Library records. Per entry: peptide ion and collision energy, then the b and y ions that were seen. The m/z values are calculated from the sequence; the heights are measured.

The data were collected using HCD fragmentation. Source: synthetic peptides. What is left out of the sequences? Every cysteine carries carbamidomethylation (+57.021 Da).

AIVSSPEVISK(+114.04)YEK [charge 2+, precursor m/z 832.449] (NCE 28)
147.113|3 <y1>; 185.128|37 <b2>; 276.155|2 <y2>; 284.197|19 <b3>; 371.229|5 <b4>;
439.219|3 <y3>; 458.261|4 <b5>; 603.822|40 <y9(2+)>; 647.338|13 <y10(2+)>; 681.357|4 <y4>;
690.854|5 <y11(2+)>; 740.388|9 <y12(2+)>; 768.389|23 <y5>; 783.425|2 <b8>; 881.473|17 <y6>;
980.541|11 <y7>; 1206.636|100 <y9>; 1293.668|23 <y10>; 1380.701|42 <y11>; 1479.769|12 <y12>

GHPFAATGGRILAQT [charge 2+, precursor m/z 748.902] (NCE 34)
120.066|1 <y1>; 195.088|100 <b2>; 248.124|2 <y2>; 292.140|4 <b3>; 439.209|3 <b4>;
510.246|3 <b5>; 581.283|2 <b6>; 651.862|3 <y13(2+)>; 815.473|11 <y8>; 916.521|15 <y9>;
987.558|20 <y10>; 1058.595|25 <y11>; 1205.664|14 <y12>; 1302.716|64 <y13>

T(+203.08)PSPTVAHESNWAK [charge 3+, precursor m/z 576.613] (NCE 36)
147.113|35 <y1>; 218.150|22 <y2>; 404.229|10 <y3>; 436.206|13 <y7(2+)>; 471.725|10 <y8(2+)>;
518.272|4 <y4>; 521.259|14 <y9(2+)>; 571.783|15 <y10(2+)>; 605.304|25 <y5>; 620.309|100 <y11(2+)>;
663.826|54 <y12(2+)>; 712.352|25 <y13(2+)>; 734.347|29 <y6>; 871.406|54 <y7>; 942.443|60 <y8>;
994.484|3 <b8>; 1041.511|20 <y9>; 1142.559|13 <y10>; 1239.612|37 <y11>; 1326.644|32 <y12>

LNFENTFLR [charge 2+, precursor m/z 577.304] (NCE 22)
175.119|14 <y1>; 228.134|100 <b2>; 288.203|10 <y2>; 375.203|17 <b3>; 435.271|13 <y3>;
463.740|24 <y7(2+)>; 504.245|8 <b4>; 520.762|20 <y8(2+)>; 536.319|14 <y4>; 618.288|2 <b5>;
650.362|37 <y5>; 719.336|1 <b6>; 779.405|30 <y6>; 926.473|75 <y7>; 979.488|1 <b8>;
1040.516|11 <y8>

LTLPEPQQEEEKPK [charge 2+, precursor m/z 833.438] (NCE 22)
147.113|1 <y1>; 215.139|4 <b2>; 244.166|5 <y2>; 372.261|3 <y3>; 501.303|2 <y4>;
554.318|6 <b5>; 556.783|8 <y9(2+)>; 669.830|100 <y11(2+)>; 726.372|29 <y12(2+)>; 759.388|2 <y6>;
776.896|2 <y13(2+)>; 1112.558|15 <y9>; 1241.601|2 <y10>; 1294.616|2 <b11>; 1338.654|18 <y11>;
1422.711|3 <b12>

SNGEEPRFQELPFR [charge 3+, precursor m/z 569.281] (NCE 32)
175.119|8 <y1>; 202.082|15 <b2>; 210.124|2 <y3(2+)>; 259.104|4 <b3>; 322.187|1 <y2>;
419.240|18 <y3>; 532.324|10 <y4>; 546.801|3 <y8(2+)>; 595.327|100 <y9(2+)>; 659.849|25 <y10(2+)>;
661.367|6 <y5>; 724.370|12 <y11(2+)>; 752.881|68 <y12(2+)>; 789.425|2 <y6>; 809.902|4 <y13(2+)>;
936.494|3 <y7>

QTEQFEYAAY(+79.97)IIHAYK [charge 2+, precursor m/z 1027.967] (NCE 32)
147.113|16 <y1>; 230.114|32 <b2>; 310.176|23 <y2>; 359.156|47 <b3>; 381.213|35 <y3>;
487.215|12 <b4>; 518.272|88 <y4>; 631.356|39 <y5>; 744.440|15 <y6>; 987.470|53 <y7>;
1058.507|91 <y8>; 1129.544|100 <y9>; 1292.608|94 <y10>; 1421.650|34 <y11>

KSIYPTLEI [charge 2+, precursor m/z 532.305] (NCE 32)
132.102|100 <y1>; 216.134|5 <b2>; 261.145|13 <y2>; 295.171|1 <b5(2+)>; 329.218|11 <b3>;
345.695|3 <b6(2+)>; 374.229|4 <y3>; 492.282|46 <b4>; 572.329|24 <y5>; 589.334|4 <b5>;
690.382|62 <b6>; 735.392|4 <y6>; 803.466|79 <b7>; 932.509|51 <b8>

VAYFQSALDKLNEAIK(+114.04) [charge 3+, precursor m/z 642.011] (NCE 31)
171.113|37 <b2>; 261.156|100 <y1>; 334.176|16 <b3>; 374.240|32 <y2>; 445.277|9 <y3>;
481.245|3 <b4>; 574.320|4 <y4>; 579.330|1 <y9(2+)>; 609.303|4 <b5>; 658.364|6 <y11(2+)>;
675.856|1 <b12(2+)>; 688.362|4 <y5>; 696.335|1 <b6>; 722.394|8 <y12(2+)>; 740.378|3 <b13(2+)>;
775.896|1 <b14(2+)>; 795.928|8 <y13(2+)>; 801.446|3 <y6>; 877.460|12 <y14(2+)>; 880.456|1 <b8>;
912.978|5 <y15(2+)>; 929.541|2 <y7>; 995.483|1 <b9>; 1044.568|6 <y8>; 1157.652|4 <y9>;
1228.690|3 <y10>; 1315.722|6 <y11>

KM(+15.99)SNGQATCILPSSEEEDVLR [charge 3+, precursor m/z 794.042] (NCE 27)
175.119|2 <y1>; 288.203|1 <y2>; 331.650|1 <b6(2+)>; 367.169|3 <b7(2+)>; 387.271|4 <y3>;
417.692|3 <b8(2+)>; 497.708|5 <b9(2+)>; 502.298|2 <y4>; 554.250|8 <b10(2+)>; 580.775|39 <y10(2+)>;
610.792|2 <b11(2+)>; 631.341|3 <y5>; 637.317|7 <y11(2+)>; 662.293|3 <b6>; 733.330|4 <b7>;
760.384|4 <y6>; 834.377|4 <b8>; 889.426|4 <y7>; 976.458|7 <y8>; 994.408|10 <b9>;
1063.490|10 <y9>; 1107.492|15 <b10>; 1160.543|100 <y10>; 1220.576|13 <b11>; 1273.627|9 <y11>;
1386.711|2 <y12>

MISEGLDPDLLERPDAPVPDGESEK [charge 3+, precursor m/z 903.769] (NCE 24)
147.113|1 <y1>; 245.132|41 <b2>; 332.164|13 <b3>; 363.187|2 <y3>; 461.206|6 <b4>;
518.228|6 <b5>; 549.251|11 <y5>; 631.312|5 <b6>; 698.839|3 <y13(2+)>; 746.339|11 <b7>;
761.331|12 <y7>; 763.360|3 <y14(2+)>; 819.902|6 <y15(2+)>; 876.444|7 <y16(2+)>; 933.958|2 <y17(2+)>;
957.452|3 <y9>; 974.988|1 <b18(2+)>; 982.484|100 <y18(2+)>; 1028.490|8 <y10>; 1039.997|43 <y19(2+)>;
1096.540|13 <y20(2+)>; 1125.050|44 <y21(2+)>; 1189.572|14 <y22(2+)>; 1233.088|77 <y23(2+)>; 1240.569|2 <y12>;
1289.630|3 <y24(2+)>

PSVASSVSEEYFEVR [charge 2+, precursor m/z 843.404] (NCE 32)
175.119|25 <y1>; 185.092|83 <b2>; 274.187|36 <y2>; 284.160|74 <b3>; 355.198|39 <b4>;
403.230|9 <y3>; 442.230|12 <b5>; 529.262|6 <b6>; 550.298|11 <y4>; 628.330|3 <b7>;
713.362|24 <y5>; 715.362|3 <b8>; 842.404|23 <y6>; 971.447|21 <y7>; 973.447|4 <b10>;
1058.479|100 <y8>; 1157.547|37 <y9>; 1244.579|48 <y10>; 1331.611|81 <y11>; 1402.649|62 <y12>;
1501.717|16 <y13>; 1588.749|14 <y14>

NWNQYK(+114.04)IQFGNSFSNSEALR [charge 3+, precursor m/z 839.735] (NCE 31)
175.119|18 <y1>; 288.203|7 <y2>; 301.130|55 <b2>; 359.240|16 <y3>; 415.172|15 <b3>;
488.283|10 <y4>; 505.749|2 <y9(2+)>; 531.262|3 <b7(2+)>; 543.231|18 <b4>; 575.315|22 <y5>;
595.291|2 <b8(2+)>; 664.815|7 <y12(2+)>; 689.358|27 <y6>; 706.294|19 <b5>; 728.844|4 <y13(2+)>;
776.390|100 <y7>; 785.386|6 <y14(2+)>; 797.873|3 <b12(2+)>; 906.455|16 <y15(2+)>; 923.458|70 <y8>;
948.432|13 <b6>; 987.987|10 <y16(2+)>; 1010.490|55 <y9>; 1052.016|7 <y17(2+)>; 1061.516|8 <b7>;
1109.038|8 <y18(2+)>; 1124.533|30 <y10>; 1181.555|74 <y11>; 1189.575|4 <b8>; 1328.623|48 <y12>;
1456.682|25 <y13>; 1569.766|14 <y14>

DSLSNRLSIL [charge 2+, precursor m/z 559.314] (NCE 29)
132.102|36 <y1>; 203.066|24 <b2>; 245.186|31 <y2>; 316.150|7 <b3>; 332.218|4 <y3>;
337.167|3 <b6(2+)>; 393.709|3 <b7(2+)>; 403.182|4 <b4>; 437.225|16 <b8(2+)>; 445.302|2 <y4>;
458.285|7 <y8(2+)>; 493.767|3 <b9(2+)>; 601.403|6 <y5>; 673.326|13 <b6>; 715.446|25 <y6>;
786.410|21 <b7>; 802.478|100 <y7>; 873.442|77 <b8>; 915.562|22 <y8>; 986.527|41 <b9>